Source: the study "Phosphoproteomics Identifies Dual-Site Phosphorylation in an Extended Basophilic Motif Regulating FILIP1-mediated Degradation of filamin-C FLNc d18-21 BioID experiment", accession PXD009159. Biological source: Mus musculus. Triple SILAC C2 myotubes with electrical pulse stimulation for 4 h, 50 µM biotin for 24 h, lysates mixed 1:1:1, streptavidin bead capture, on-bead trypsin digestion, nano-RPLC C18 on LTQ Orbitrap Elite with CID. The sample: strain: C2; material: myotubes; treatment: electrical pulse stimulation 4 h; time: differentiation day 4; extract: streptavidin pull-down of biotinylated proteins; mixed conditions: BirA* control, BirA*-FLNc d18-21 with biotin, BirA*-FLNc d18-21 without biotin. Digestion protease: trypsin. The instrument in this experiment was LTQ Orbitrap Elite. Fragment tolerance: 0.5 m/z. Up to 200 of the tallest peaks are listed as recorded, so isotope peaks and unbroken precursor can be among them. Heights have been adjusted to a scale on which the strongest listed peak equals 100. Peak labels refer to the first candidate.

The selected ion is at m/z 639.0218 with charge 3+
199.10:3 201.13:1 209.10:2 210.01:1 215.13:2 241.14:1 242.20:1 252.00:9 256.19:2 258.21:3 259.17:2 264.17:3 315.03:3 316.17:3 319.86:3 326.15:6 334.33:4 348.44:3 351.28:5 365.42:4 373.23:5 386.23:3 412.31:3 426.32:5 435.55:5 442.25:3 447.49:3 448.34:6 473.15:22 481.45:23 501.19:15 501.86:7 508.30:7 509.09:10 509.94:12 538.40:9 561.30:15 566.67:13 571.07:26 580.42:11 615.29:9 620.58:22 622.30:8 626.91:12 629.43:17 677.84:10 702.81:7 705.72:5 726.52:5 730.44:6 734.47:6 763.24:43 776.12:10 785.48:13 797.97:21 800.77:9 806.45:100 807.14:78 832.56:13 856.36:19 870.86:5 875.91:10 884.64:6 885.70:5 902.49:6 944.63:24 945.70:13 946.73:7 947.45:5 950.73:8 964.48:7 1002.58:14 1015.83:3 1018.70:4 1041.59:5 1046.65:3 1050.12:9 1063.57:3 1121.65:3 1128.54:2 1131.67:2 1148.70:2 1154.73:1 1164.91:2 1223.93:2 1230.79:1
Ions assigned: 252.00 is y2 | 365.42 is y3 | 481.45 is y9^2+ | 1018.70 is y10 | 509.94 is y10^2+ | 677.84 is y13^2+ | 734.47 is y14^2+ | 763.24 is y15^2+ | 509.09 is y15^3+ | 806.45 is y16^2+ | 856.36 is y17^2+ | 571.07 is y17^3+ | 884.64 is y18^2+ | 448.34 is b5 | 561.30 is b6 | 776.12 is b16^2+ | 832.56 is b17^2+ | 373.23 is b4-18
Sequence: FGVSGIK(+8.01)AEGPDVAVDLPK(+8.01)
Probability: 0.99
Lower-ranked matches: none in contention
Modifications: a heavy SILAC label on K7 and a heavy SILAC label on K19; Chemical formula: C74[13C]12H139N17[15N]4O27; Theoretical neutral mass: 1914.0433 Da; Matched intensity: 39%; Bonds covered: 10 of 18; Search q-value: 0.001; Stretches of unproven order: K7-E9, P11-D16, P18-K19